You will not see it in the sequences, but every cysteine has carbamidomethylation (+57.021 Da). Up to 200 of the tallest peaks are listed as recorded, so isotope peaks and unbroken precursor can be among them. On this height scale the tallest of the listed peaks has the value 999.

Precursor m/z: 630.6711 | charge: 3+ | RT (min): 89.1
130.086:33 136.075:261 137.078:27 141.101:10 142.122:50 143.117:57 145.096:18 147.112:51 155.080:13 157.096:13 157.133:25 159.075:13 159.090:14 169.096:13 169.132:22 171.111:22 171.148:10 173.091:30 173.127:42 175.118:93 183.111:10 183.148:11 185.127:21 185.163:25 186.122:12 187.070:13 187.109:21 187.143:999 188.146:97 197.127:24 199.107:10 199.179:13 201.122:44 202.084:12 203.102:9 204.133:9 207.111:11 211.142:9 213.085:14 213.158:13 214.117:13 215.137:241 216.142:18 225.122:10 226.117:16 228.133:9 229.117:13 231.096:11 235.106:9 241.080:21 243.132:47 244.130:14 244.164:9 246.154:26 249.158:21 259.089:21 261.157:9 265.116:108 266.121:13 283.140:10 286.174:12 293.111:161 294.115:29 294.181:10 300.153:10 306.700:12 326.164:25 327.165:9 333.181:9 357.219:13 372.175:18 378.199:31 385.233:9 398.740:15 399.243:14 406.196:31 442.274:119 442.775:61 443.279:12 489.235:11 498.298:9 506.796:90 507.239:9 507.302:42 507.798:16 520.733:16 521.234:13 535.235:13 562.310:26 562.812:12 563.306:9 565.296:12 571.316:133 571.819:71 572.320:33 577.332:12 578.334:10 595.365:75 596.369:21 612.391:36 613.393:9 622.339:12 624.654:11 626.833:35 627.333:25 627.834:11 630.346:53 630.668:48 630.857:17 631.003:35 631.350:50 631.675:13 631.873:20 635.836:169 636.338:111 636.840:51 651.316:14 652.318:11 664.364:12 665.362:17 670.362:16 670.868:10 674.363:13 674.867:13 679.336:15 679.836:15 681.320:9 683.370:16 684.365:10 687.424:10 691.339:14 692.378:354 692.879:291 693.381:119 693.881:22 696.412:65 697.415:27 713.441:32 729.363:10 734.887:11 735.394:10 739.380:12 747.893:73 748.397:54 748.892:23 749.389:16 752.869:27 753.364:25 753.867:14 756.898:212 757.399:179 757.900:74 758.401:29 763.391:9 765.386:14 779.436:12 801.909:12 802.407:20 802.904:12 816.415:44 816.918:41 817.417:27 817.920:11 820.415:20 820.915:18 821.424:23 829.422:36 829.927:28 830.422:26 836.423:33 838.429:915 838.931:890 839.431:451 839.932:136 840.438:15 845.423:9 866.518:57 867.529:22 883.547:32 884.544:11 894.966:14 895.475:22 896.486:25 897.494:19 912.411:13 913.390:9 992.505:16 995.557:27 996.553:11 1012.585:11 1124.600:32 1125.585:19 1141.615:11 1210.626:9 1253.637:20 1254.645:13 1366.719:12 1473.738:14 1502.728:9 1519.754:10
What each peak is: y1 +R at 175.118; y2 +A at 246.154; y5 +PIR at 612.391; y5^2+ at 306.700; y6 +T at 713.441; y6^2+ at 357.219; y8 +GI at 883.547; y8^2+ at 442.274; y9 +E at 1012.585; y9^2+ at 506.796; y10 +E at 1141.615; y10^2+ at 571.316; y11^2+ +E at 635.836; y12^2+ +L at 692.378; y13^2+ +E at 756.898; y14^2+ +Y at 838.429; y15^2+ +I at 894.966; b2 +TI at 215.137; b3 +Y at 378.199; b4 +E at 507.239; y5-NH3 at 595.365; y6-NH3 at 696.412; y8-NH3 at 866.518; y9-NH3 at 995.557; y10-NH3 at 1124.600; y10-H2O^2+ at 562.310; y11-NH3 at 1253.637; y11-H2O^2+ at 626.833; y12-NH3 at 1366.719; y12-H2O^2+ at 683.370; y13-H2O^2+ at 747.893; y14-H2O^2+ at 829.422; b2-H2O at 197.127; b4-H2O at 489.235; a2 at 187.143; p^3+ at 630.668; int(GI-CO) at 143.117; int(EG-CO) at 159.075; int(GI) at 171.111; int(PI-CO) at 183.148; int(EG) at 187.070; int(TP) at 199.107; int(PI) at 211.142; int(EL-H2O) at 225.122; int(EE-CO) at 231.096; int(EE-H2O) at 241.080; int(EL) at 243.132; int(EE) at 259.089; int(YE-CO) at 265.116; int(YE) at 293.111; int(EGI) at 300.153; int(ELE) at 372.175; int(IYE) at 406.196; int(YELE) at 535.235; immonium Y at 136.075; immonium Y 13C at 137.078; a2 13C at 188.146; b2 13C at 216.142; int(YE-CO) 13C at 266.121; int(YE) 13C at 294.115; y8^2+ 13C at 442.775; y8^2+ 13C2 at 443.279; y9^2+ 13C at 507.302; y10-H2O^2+ 13C at 562.812; y10^2+ 13C at 571.819; y10^2+ 13C2 at 572.320; y5-NH3 13C at 596.369; y5 13C at 613.393; y11-H2O^2+ 13C at 627.333; y11-H2O^2+ 13C2 at 627.834; p^3+ 13C at 631.003; y11^2+ 13C at 636.338; y11^2+ 13C2 at 636.840; y12^2+ 13C at 692.879; y12^2+ 13C2 at 693.381; y12^2+ 13C3 at 693.881; y6-NH3 13C at 697.415; y13-H2O^2+ 13C at 748.397; y13^2+ 13C at 757.399; y13^2+ 13C2 at 757.900; y13^2+ 13C3 at 758.401; y14-H2O^2+ 13C at 829.927; y14-H2O^2+ 13C2 at 830.422; y14^2+ 13C at 838.931; y14^2+ 13C2 at 839.431; y14^2+ 13C3 at 839.932; y8-NH3 13C at 867.529; y8 13C at 884.544; y15^2+ 13C at 895.475; y9-NH3 13C at 996.553; y11-NH3 13C at 1254.645
Assignment: TIYELEEEGITPIRAR (0.99)
Mods: none
Molecular formula: C83H136N22O28
Theoretical neutral mass: 1888.9894 Da
Backbone bonds with an ion: 12 of 15
Residues the ladder does not order: G9-I10, P12-R14

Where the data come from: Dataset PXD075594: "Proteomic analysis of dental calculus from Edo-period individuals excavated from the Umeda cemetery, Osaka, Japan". Sample details: organism: Homo sapiens; material: dental calculus (archaeological). Proteins were cut into peptides with trypsin. The fragmentation method was HCD, and the measurements were made on Q Exactive Plus.